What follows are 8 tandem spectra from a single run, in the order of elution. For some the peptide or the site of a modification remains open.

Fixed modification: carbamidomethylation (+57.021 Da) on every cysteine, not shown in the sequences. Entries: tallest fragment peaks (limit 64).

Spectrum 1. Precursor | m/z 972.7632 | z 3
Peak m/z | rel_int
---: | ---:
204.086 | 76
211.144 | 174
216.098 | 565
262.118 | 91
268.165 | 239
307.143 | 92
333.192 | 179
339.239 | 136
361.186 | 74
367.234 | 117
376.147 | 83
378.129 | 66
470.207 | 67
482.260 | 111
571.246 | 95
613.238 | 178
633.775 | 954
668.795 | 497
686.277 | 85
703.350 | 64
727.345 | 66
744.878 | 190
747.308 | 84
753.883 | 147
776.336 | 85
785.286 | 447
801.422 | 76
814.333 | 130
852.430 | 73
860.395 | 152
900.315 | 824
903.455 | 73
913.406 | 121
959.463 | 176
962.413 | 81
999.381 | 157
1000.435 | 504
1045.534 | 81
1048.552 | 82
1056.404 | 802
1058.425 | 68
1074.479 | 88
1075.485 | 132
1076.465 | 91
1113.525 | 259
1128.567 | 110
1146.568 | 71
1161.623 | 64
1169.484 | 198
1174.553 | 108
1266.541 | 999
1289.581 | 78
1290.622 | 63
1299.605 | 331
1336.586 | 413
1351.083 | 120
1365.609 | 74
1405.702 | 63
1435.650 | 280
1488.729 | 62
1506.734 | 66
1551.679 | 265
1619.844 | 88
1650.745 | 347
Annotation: {"613.238": "y4", "785.286": "y6 +GD", "900.315": "y7 +N(+0.98)", "999.381": "y8 +V", "1056.404": "y9 +G", "1169.484": "y10 +I", "1266.541": "y11 +P", "633.775": "y11^2", "1365.609": "y12 +V", "1351.083": "y23^2", "216.098": "b2 +SQ", "1075.485": "b9", "1174.553": "b10 +V", "1289.581": "b11 +D", "1551.679": "b13 +FD", "776.336": "b13^2", "1650.745": "b14 +V", "959.463": "b17^2 +PIG", "211.144": "int. PI", "268.165": "int. PIG", "367.234": "int. VPIG", "376.147": "int. PYD", "378.129": "int. DFD", "482.260": "int. PIGVN(+0.98)", "747.308": "int. PYDAYH"}
Call: SQPYDAYHLVDFDVPIGVN(+0.98)GDCYDR
ID confidence: 99%
Competing matches: none in contention

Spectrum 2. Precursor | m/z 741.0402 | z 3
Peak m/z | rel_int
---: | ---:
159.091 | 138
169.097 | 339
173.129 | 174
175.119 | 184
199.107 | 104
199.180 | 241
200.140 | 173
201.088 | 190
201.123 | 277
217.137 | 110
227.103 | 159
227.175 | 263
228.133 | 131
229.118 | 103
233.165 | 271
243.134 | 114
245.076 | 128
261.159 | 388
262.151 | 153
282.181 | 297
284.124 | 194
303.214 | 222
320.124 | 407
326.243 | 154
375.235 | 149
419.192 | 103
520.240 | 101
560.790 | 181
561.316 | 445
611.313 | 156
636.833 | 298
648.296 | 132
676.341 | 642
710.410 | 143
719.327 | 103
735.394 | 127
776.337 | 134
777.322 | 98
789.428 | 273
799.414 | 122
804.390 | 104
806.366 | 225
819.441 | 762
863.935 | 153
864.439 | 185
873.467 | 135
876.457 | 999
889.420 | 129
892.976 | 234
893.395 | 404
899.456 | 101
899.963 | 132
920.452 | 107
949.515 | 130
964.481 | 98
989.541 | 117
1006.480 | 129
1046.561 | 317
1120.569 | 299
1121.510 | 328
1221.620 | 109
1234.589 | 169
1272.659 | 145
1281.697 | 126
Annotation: {"175.119": "y1 +R", "262.151": "y2 +S", "375.235": "y3 +I", "561.316": "y4 +W", "676.341": "y5 +D", "789.428": "y6 +I", "876.457": "y7 +S", "989.541": "y8 +I", "1046.561": "y9 +G", "1272.659": "y11 +PE", "636.833": "y11^2", "320.124": "b3 +GDF", "419.192": "b4 +V", "520.240": "b5 +T", "648.296": "b6 +Q", "804.390": "b8 +GV", "284.124": "int. PEG", "159.091": "imm. W"}
Call: GDFVTQGVGSPEGISIDWISR picked at isotope +1
ID confidence: 99%
Competing matches: none in contention

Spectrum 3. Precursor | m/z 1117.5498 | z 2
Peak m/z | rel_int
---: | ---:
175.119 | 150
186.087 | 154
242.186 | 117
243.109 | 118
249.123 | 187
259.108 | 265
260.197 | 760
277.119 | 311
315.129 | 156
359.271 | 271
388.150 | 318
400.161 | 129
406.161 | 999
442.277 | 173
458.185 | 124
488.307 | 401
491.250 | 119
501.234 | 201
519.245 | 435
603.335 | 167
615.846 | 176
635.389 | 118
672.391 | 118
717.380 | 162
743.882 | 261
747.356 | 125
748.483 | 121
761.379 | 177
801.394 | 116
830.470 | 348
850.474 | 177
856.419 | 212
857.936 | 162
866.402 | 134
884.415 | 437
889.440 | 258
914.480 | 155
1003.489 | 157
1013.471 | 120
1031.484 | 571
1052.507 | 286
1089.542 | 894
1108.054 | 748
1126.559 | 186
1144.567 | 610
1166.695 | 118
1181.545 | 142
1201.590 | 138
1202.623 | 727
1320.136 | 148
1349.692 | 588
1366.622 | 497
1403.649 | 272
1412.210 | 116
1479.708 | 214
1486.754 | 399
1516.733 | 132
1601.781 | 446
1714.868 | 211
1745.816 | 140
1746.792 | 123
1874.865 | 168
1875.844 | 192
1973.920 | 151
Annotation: {"260.197": "y2 +LK", "488.307": "y4 +EV", "603.335": "y5 +D", "717.380": "y6 +N", "830.470": "y7 +L", "1089.542": "y10 +GSD", "1202.623": "y11 +I", "1349.692": "y12 +F", "1486.754": "y13 +H", "743.882": "y13^2", "1601.781": "y14 +D", "801.394": "y14^2", "1714.868": "y15 +I", "857.936": "y15^2", "914.480": "y16^2 +I", "277.119": "b2 +EF", "406.161": "b3 +E", "519.245": "b4 +I", "747.356": "b6 +ID", "884.415": "b7 +H", "1031.484": "b8 +F", "1144.567": "b9 +I", "1201.590": "b10 +G", "1403.649": "b12 +SD", "1516.733": "b13 +L", "1745.816": "b15 +ND", "1973.920": "b17 +EV", "242.186": "y2-H2O", "259.108": "b2-H2O", "388.150": "b3-H2O", "501.234": "b4-H2O", "866.402": "b7-H2O", "1013.471": "b8-H2O", "1126.559": "b9-H2O", "249.123": "a2", "491.250": "a4", "856.419": "a7", "1003.489": "a8", "1108.054": "parent-H2O^2", "400.161": "int. DHF", "458.185": "int. DLND"}
Call: EFEIIDHFIGSDLNDEVLK picked at isotope +1
ID confidence: 90%
Competing matches: none in contention

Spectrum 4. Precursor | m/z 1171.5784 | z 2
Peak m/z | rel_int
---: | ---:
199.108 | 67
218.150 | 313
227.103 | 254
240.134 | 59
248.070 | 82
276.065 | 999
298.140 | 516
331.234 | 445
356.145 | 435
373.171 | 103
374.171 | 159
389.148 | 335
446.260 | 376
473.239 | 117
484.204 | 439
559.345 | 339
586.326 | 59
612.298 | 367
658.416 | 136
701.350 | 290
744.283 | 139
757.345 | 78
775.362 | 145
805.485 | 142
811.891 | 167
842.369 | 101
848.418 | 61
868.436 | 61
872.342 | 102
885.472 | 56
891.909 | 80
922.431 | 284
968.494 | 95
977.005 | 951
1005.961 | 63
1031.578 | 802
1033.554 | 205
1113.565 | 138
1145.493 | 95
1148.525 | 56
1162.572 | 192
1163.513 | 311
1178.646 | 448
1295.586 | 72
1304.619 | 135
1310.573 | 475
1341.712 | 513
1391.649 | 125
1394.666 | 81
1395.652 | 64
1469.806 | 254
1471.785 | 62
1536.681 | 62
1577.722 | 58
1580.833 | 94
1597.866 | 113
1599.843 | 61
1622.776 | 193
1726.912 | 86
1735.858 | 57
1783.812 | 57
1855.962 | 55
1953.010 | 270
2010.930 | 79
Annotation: {"218.150": "y2 +AK", "331.234": "y3 +L", "446.260": "y4 +D", "559.345": "y5 +L", "658.416": "y6 +V", "805.485": "y7 +F", "1031.578": "y9 +PE", "1178.646": "y10 +F", "1341.712": "y11 +Y", "1469.806": "y12 +K", "1597.866": "y13 +Q", "1726.912": "y14 +E", "1855.962": "y15 +E", "1953.010": "y16 +P", "977.005": "y16^2", "1033.554": "y17^2 +L", "1113.565": "y18^2 +C", "276.065": "b2 +DC", "389.148": "b3 +L", "744.283": "b6 +PEE", "872.342": "b7 +Q", "1163.513": "b9 +KY", "1310.573": "b10 +F", "1536.681": "b12 +PE", "842.369": "b13^2 +F", "891.909": "b14^2 +V", "2010.930": "b16 +LD", "1005.961": "b16^2", "1580.833": "y13-NH3", "968.494": "y16-NH3^2", "1145.493": "b9-H2O", "248.070": "a2", "1162.572": "parent-NH3^2", "199.108": "int. PE-CO", "227.103": "int. PE", "356.145": "int. PEE", "374.171": "int. FPE", "473.239": "int. PEFV", "484.204": "int. PEEQ", "586.326": "int. PEFVL", "612.298": "int. PEEQK", "701.350": "int. PEFVLD", "775.362": "int. PEEQKY"}
Call: DCLPEEQKYFPEFVLDLAK picked at isotope +1
ID confidence: 99%
Competing matches: none in contention

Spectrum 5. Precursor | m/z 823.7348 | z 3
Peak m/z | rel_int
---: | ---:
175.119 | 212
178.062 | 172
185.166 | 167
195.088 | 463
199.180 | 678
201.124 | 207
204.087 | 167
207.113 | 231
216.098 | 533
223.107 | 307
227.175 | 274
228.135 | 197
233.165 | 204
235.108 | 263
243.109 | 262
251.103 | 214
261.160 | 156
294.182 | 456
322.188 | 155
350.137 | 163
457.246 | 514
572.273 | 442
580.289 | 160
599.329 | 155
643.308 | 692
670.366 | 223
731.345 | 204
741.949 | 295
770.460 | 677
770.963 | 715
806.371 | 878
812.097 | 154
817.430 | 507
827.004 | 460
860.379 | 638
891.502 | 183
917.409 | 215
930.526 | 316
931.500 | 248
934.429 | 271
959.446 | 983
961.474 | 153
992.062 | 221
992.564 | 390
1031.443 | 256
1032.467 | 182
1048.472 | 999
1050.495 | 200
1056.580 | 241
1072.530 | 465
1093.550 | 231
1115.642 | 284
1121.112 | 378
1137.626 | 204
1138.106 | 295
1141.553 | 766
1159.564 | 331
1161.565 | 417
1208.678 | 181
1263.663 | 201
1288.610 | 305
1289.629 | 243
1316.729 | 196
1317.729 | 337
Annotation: {"294.182": "y2 +FK", "457.246": "y3 +Y", "572.273": "y4 +D", "643.308": "y5 +A", "806.371": "y6 +Y", "934.429": "y7 +Q", "1048.472": "y8 +N", "1161.565": "y9 +L", "251.103": "b2 +SY", "731.345": "b6", "860.379": "b7 +E", "959.446": "b8 +V", "1072.530": "b9 +L", "1159.564": "b10 +S", "580.289": "b10^2", "917.409": "y7-NH3", "1031.443": "y8-NH3", "1141.553": "b10-H2O", "1288.610": "b11-H2O", "223.107": "a2", "201.124": "int. LS", "207.113": "int. SF-CO", "228.135": "int. LN", "233.165": "int. FL-CO", "235.108": "int. SF", "243.109": "int. NQ", "261.160": "int. FL", "350.137": "int. YAD"}
Call: SYLTHEEVLSFLNQYADYFK picked at isotope +2
ID confidence: 99%
Competing matches: none in contention

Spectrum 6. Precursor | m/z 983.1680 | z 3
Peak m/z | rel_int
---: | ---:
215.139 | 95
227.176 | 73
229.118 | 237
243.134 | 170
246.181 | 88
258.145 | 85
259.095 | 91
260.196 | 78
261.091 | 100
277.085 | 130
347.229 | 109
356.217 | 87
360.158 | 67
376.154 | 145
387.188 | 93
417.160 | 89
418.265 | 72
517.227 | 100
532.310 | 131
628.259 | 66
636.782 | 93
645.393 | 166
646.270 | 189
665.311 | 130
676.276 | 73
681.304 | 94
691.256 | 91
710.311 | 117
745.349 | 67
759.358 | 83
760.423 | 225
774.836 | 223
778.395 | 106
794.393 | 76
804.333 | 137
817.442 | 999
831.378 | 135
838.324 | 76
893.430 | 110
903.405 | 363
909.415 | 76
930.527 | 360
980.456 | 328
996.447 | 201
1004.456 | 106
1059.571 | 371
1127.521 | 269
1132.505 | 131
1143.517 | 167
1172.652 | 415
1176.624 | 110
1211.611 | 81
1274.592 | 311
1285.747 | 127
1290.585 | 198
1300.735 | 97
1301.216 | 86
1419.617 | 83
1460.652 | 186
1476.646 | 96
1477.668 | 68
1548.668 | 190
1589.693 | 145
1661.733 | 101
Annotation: {"246.181": "y2 +VK", "347.229": "y3 +T", "418.265": "y4 +A", "532.310": "y5 +N", "645.393": "y6 +L", "760.423": "y7 +D", "817.442": "y8 +G", "930.527": "y9 +L", "1059.571": "y10 +E", "1172.652": "y11 +I", "1285.747": "y12 +I", "258.145": "b3 +SGI", "387.188": "b4 +E", "676.276": "b7 +SDS", "804.333": "b8 +Q", "903.405": "b9 +V", "1004.456": "b10 +T", "1132.505": "b11 +Q", "1290.585": "b13 +SA", "1419.617": "b14 +E", "1548.668": "b15 +E", "1661.733": "b16 +L", "215.139": "int. IE-CO", "227.176": "int. LI", "229.118": "int. DL", "243.134": "int. IE", "259.095": "int. EE", "356.217": "int. ELI", "417.160": "int. SAEE"}
Call: SGIESDSQVTQSAEELIIELGDLNATVK picked at isotope +1
ID confidence: 99%
Competing matches: none in contention

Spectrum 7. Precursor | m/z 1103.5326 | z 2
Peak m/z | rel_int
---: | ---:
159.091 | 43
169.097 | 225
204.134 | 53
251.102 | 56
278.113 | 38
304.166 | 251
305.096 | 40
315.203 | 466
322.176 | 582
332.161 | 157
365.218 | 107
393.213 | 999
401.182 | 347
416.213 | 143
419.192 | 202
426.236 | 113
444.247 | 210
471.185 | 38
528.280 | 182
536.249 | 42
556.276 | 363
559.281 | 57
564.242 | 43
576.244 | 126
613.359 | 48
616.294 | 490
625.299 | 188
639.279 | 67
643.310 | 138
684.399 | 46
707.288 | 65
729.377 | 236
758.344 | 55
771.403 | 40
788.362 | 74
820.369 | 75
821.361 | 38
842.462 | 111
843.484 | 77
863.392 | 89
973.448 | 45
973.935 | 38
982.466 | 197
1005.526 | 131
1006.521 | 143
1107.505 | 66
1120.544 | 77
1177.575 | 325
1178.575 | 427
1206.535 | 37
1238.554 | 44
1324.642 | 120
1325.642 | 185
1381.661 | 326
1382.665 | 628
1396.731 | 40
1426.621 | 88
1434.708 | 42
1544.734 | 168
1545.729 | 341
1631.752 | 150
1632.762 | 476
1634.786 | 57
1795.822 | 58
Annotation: {"315.203": "y3 +PAK", "444.247": "y4 +E", "616.294": "y6 +GD", "729.377": "y7 +L", "842.462": "y8 +L", "1005.526": "y9 +Y", "1120.544": "y10 +D", "1177.575": "y11 +G", "1324.642": "y12 +F", "1381.661": "y13 +G", "1544.734": "y14 +Y", "1631.752": "y15 +S", "426.236": "y4-H2O", "973.448": "y18-NH3^2", "322.176": "b3-NH3", "393.213": "b4-NH3", "556.276": "b5-NH3", "643.310": "b6-NH3", "863.392": "b8-NH3", "169.097": "int. PA", "251.102": "int. YS", "332.161": "int. PAY", "419.192": "int. PAYS", "471.185": "int. YSYG", "639.279": "int. PAYSYG", "1006.521": "y9 M+1", "1178.575": "y11 M+1", "1325.642": "y12 M+1", "1382.665": "y13 M+1", "1545.729": "y14 M+1", "1632.762": "y15 M+1"}
Call: QLPAYSYGFGDYLLGDEPAK picked at isotope +2
ID confidence: 65%
Competing matches: Q(+0.98)LPAYSYGFGDYLLGDEPAK picked at isotope +1 (confidence 35%)
The extra dalton could be deamidation or an isotope peak.

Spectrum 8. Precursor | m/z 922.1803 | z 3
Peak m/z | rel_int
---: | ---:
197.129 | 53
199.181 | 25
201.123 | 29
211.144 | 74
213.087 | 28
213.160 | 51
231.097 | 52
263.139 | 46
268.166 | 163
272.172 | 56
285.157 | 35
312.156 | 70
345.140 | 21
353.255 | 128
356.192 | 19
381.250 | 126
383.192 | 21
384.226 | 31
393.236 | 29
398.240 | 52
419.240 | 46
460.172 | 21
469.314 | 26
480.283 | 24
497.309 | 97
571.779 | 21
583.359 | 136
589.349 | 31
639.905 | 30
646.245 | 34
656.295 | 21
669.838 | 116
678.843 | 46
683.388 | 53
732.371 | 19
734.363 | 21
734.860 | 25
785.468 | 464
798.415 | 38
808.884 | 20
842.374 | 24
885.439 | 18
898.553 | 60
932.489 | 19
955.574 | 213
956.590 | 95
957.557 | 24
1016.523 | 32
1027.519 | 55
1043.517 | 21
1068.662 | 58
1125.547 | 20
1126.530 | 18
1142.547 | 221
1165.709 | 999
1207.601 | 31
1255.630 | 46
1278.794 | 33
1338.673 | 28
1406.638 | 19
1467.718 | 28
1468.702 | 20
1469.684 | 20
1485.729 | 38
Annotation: {"272.172": "y2 +PR", "419.240": "y3 +F", "589.349": "y5 +AV", "785.468": "y7 +PV", "393.236": "y7^2", "898.553": "y8 +L", "955.574": "y9 +G", "1068.662": "y10 +I", "1165.709": "y11 +P", "583.359": "y11^2", "1278.794": "y12 +I", "639.905": "y12^2", "213.160": "b2 +IV", "398.240": "b4 +GQ", "497.309": "b5 +V", "683.388": "b6 +W", "798.415": "b7 +D", "885.439": "b8 +S", "1027.519": "b10 +AA", "1142.547": "b11 +D", "1255.630": "b12 +I", "1485.729": "b14 +TE", "480.283": "b5-NH3", "1338.673": "b13-H2O", "1467.718": "b14-H2O", "1468.702": "b14-NH3", "469.314": "a5", "197.129": "int. PV", "211.144": "int. IP", "213.087": "int. TE-H2O", "231.097": "int. TE", "268.166": "int. PIG", "285.157": "int. VGQ", "345.140": "int. DSAA", "381.250": "int. IPIG", "384.226": "int. VGQV"}
Call: IVGQVWDSAADITEIPIGLPVAVFPR picked at isotope +1
ID confidence: 99%
Competing matches: none in contention

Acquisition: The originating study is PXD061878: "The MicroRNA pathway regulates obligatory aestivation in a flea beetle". Organism: Psylliodes chrysocephalus. Sample conditions: material: whole body, adult females (pool of 4). The peptides result from digestion with trypsin. MS instrument: Q Exactive | fragmentation: HCD.